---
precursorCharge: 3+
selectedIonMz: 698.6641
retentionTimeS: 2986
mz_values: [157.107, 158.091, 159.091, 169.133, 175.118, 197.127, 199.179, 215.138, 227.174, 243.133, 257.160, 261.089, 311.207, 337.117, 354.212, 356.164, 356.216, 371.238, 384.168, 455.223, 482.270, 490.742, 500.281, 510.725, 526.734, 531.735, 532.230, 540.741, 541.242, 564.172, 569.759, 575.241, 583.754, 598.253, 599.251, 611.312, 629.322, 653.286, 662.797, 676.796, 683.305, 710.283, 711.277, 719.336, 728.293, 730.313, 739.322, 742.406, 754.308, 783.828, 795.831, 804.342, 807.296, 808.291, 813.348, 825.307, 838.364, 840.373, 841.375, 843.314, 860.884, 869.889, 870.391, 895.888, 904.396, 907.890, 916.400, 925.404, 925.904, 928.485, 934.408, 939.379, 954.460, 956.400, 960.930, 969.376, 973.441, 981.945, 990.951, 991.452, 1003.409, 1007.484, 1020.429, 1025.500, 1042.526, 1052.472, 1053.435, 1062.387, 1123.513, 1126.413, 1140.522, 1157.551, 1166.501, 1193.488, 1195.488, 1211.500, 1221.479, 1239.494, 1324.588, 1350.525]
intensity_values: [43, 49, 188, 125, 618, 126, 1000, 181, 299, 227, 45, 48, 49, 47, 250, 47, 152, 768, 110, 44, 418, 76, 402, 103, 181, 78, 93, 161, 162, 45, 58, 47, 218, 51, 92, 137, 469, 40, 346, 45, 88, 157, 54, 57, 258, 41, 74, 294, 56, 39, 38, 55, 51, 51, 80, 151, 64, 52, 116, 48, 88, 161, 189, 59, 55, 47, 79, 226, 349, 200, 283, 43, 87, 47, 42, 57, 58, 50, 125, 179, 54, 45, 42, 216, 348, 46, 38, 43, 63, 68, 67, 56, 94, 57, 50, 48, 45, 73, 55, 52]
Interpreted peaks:
- y1 +R, 175.118
- y3 +PV, 371.238
- y4 +E, 500.281
- y5 +E, 629.322
- y6 +I, 742.406
- y7 +W, 928.485
- y8 +N, 1042.526
- y9^2 +D(+37.95), 598.253
- y11^2 +AV, 683.305
- y13^2 +ME, 813.348
- y14^2 +L, 869.889
- y15^2 +E, 934.408
- y16^2 +I, 990.951
- b2 +II, 227.174
- b3 +E, 356.216
- b10, 1166.501
- y1-18, 157.107
- y1-17, 158.091
- y2-17, 257.160
- y3-17, 354.212
- y4-18, 482.270
- y5-18, 611.312
- y8-17, 1025.500
- y13-18^2, 804.342
- y14-18^2, 860.884
- y15-18^2, 925.404
- y15-17^2, 925.904
- y16-18^2, 981.945
- a2, 199.179
- int PV-28, 169.133
- int PV, 197.127
- int IE-28, 215.138
- int IE, 243.133
- int ME, 261.089
- imm. W, 159.091
- y14^2+i, 870.391
- y16^2+i, 991.452
Candidate: IIELMEAVDNWIEEPVR + a calcium ion in place of two protons (+37.947 Da) (site open)
Reliability: 90%
Species: Flavobacterium johnsoniae

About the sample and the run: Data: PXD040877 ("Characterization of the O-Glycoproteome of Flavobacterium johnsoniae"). This sample is of Flavobacterium johnsoniae UW101 origin. The sample: strain: UW101; material: soluble fraction; extract: SDS-PAGE gel bands, trypsin digest. Proteins were subjected to digestion with trypsin. For these measurements the instrument was Orbitrap Fusion Lumos.